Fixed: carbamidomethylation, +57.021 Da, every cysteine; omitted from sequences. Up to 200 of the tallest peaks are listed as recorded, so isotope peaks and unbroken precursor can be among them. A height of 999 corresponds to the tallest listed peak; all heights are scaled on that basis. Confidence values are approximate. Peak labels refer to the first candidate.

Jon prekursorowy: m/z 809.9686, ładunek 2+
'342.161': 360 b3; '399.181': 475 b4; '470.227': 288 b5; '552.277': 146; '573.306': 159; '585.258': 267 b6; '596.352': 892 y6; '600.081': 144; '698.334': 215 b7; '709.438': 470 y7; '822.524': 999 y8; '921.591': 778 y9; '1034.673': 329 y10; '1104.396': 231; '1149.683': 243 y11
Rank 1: [Formyl]-ALEGADLVIIPAGVPR
ID confidence: 0.90
Modifications: formylation on the N-terminus
Cleavages seen: 8 of 15
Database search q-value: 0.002
Measured neutral mass: 1617.923 Da
Order not fixed by the main ion series: A1-E3, P11-R16

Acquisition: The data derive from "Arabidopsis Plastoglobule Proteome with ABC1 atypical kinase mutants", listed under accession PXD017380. Origin (species): Arabidopsis thaliana. Sample details: strain: Col-0; time: 2.5 weeks growth; medium: soil, 16 hour photoperiod. Digested with trypsin. The experiment used Q Exactive as its mass spectrometer.